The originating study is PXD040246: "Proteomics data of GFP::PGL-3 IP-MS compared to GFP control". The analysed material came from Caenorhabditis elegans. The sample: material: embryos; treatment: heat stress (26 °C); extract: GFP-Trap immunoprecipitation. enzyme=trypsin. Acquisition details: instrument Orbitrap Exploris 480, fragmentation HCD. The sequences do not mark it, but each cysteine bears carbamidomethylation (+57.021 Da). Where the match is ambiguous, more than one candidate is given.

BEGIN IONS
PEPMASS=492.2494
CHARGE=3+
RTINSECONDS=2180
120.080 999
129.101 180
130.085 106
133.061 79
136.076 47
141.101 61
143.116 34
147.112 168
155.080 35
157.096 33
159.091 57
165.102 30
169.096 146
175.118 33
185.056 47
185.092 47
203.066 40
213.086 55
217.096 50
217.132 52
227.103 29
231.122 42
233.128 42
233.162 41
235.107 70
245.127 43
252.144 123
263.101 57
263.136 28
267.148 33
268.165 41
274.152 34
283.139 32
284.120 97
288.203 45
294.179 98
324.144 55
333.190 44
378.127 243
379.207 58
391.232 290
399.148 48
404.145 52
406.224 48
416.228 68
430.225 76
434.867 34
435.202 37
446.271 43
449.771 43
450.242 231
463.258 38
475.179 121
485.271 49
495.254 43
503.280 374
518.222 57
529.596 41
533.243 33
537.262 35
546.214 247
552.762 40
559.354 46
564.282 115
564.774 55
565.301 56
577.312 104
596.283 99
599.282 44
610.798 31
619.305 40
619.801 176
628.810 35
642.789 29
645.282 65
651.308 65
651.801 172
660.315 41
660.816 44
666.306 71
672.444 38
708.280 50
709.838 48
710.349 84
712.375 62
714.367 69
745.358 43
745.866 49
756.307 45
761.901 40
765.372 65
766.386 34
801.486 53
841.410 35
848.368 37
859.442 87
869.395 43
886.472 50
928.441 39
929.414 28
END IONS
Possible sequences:
1) HGALAPYVENFEK (almost certain)
Monoisotopic mass: 1473.7252 Da; Mass error: +0.8 ppm; Protein: DNA primase small subunit (pri-1, P34471); Protein positions: 391-403; Observed mass: 1473.726 Da; Order not fixed by the main ion series: H1-L4, N10-E12
Peaks accounted for:
- 120.08: imm F
- 129.10: y1-H2O
- 130.09: y1-NH3
- 136.08: imm Y
- 147.11: y1
- 274.15: b6 2+
- 379.21: b4
- 450.24: b5
- 537.26: y4
- 660.82: y12-NH3 2+
- 666.31: y5
- 710.35: b7
- 765.37: y6
- 928.44: y7